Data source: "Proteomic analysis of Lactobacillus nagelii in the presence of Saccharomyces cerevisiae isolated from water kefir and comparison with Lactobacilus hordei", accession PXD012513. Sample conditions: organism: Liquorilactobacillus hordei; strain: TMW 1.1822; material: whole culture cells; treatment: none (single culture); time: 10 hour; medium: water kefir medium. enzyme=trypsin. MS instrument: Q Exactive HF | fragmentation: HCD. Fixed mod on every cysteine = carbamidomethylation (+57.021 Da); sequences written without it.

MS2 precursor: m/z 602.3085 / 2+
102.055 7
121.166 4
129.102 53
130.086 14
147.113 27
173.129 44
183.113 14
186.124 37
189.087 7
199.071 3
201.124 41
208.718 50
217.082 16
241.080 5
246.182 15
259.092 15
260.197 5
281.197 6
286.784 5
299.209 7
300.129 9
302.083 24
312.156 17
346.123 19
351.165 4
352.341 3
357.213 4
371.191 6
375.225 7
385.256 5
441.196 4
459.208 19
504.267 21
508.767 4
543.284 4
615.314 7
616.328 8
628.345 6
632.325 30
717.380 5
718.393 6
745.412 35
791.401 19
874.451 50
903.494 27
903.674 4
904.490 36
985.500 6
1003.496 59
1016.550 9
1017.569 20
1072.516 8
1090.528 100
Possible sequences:
  ISEELQEEVK - almost certain
PTMs: none; Formula: C51H86N12O21; Precursor error: -0.5 ppm; Bond coverage: 9 of 9; Organism: Liquorilactobacillus hordei; Observed mass: 1202.602 Da; Residues whose order the peaks leave open: none
Fragment annotation:
- y1, 147.113
- y2, 246.182
- y3, 375.225
- y4, 504.267
- y5, 632.325
- y6, 745.412
- y7, 874.451
- y8, 1003.496
- y9, 1090.528
- b2, 201.124
- b4, 459.208
- y1-H2O, 129.102
- y1-NH3, 130.086
- y3-H2O, 357.213
- y9-H2O, 1072.516
- b2-H2O, 183.113
- b3-H2O, 312.156
- b4-H2O, 441.196
- a2, 173.129
- int(SE-CO), 189.087
- int(SE-H2O), 199.071
- int(SE), 217.082
- int(EE-H2O), 241.080
- int(EE), 259.092
- int(SEE), 346.123
- int(ELQ), 371.191
- Imm-E, 102.055